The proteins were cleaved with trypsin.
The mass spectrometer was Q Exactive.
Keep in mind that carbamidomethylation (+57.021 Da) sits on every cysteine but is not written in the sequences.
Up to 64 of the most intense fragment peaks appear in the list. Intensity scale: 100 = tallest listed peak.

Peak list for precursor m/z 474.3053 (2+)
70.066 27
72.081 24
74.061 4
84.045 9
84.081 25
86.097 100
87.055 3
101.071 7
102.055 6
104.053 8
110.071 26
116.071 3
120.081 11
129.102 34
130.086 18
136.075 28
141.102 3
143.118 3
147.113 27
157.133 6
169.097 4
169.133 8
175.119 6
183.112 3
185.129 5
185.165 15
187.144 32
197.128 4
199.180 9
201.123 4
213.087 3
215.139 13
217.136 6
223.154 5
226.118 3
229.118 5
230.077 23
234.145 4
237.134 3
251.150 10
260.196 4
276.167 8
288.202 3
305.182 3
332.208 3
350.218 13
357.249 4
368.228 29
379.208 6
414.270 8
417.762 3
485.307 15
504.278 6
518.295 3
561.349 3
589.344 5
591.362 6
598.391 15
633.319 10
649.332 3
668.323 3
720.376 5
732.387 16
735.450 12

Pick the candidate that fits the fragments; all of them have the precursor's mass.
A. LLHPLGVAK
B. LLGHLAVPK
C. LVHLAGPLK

Select C (LVHLAGPLK). Totals of matched b and y ions: 2 for A, 3 for B and 11 for C.

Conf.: firm
Explained peaks: Imm-L/I = 86.097 | y1-H2O = 129.102 | y7 2+ = 368.228 | y1 = 147.113 | Imm-P = 70.066 | Imm-H = 110.071 | Imm-K-NH3 = 84.081 | Imm-V = 72.081 | y1-NH3 = 130.086 | y6 = 598.391 | y5 = 485.307 | a2 = 185.165 | b3 = 350.218 | y7 = 735.450 | internal-HL = 251.150 | y4 = 414.270 | b6 = 591.362 | internal-HLAG = 379.208 | internal-LA-CO = 157.133 | internal-HL-CO = 223.154 | internal-LA = 185.129 | y2 = 260.196 | y3 = 357.249 | internal-VH = 237.134 | y8 2+ = 417.762 | internal-AGP = 226.118 | b3-H2O = 332.208